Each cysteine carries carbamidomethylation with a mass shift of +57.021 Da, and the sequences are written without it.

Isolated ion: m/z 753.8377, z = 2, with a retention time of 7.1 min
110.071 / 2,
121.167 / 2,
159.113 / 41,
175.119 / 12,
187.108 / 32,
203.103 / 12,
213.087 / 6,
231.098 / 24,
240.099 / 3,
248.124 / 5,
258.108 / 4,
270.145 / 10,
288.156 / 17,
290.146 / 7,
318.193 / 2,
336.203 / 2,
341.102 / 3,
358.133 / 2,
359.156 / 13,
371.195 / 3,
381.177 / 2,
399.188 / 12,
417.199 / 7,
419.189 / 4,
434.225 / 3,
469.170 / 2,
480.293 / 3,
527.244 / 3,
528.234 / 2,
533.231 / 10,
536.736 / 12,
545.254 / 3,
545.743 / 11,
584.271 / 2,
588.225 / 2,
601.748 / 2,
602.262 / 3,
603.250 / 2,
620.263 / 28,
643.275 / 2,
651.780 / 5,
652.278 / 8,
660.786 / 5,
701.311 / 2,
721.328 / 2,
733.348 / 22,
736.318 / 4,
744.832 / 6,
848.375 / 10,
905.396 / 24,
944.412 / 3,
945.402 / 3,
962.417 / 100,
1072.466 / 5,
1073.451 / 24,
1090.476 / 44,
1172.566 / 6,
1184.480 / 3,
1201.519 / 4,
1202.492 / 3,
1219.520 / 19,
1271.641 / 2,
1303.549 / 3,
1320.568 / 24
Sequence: SVTEQGGDLSNEDR (prob. 99%)
Modifications: none
Elemental formula: C58H95N19O28
Error: +1.0 ppm
Backbone bonds with an ion: 12 of 13
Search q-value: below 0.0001
Observed mass: 1505.661 Da
Order not fixed by the main ion series: S1-V2
Identified fragments:
a2: 159.113
y1: 175.119
b2: 187.108
internal-TE-CO: 203.103
internal-TE-H2O: 213.087
internal-TE: 231.098
internal-EQ-H2O: 240.099
internal-EQ: 258.108
b3-H2O: 270.145
b3: 288.156
y2: 290.146
internal-QGGD: 358.133
internal-TEQ: 359.156
b4-H2O: 399.188
b4: 417.199
y3: 419.189
b5-H2O: 527.244
b5-NH3: 528.234
y4: 533.231
y10-H2O++: 536.736
b5: 545.254
y10++: 545.743
b6-H2O: 584.271
y11-NH3++: 601.748
y5: 620.263
y12-H2O++: 651.780
y12-NH3++: 652.278
y12++: 660.786
y13-H2O++: 701.311
y6: 733.348
precursor-H2O++: 744.832
y7: 848.375
y8: 905.396
y9-H2O: 944.412
y9: 962.417
y10-H2O: 1072.466
y10-NH3: 1073.451
y10: 1090.476
y11-H2O: 1201.519
y11-NH3: 1202.492
y11: 1219.520
y12-NH3: 1303.549
y12: 1320.568

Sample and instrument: This sample is of Scophthalmus maximus origin. Sample details: material: liver lipid droplets; time: 48 hours post-injection; treatment: PBS injection (control). The digesting enzyme was trypsin. Peptides were fragmented with HCD and the spectra were recorded on Q Exactive HF.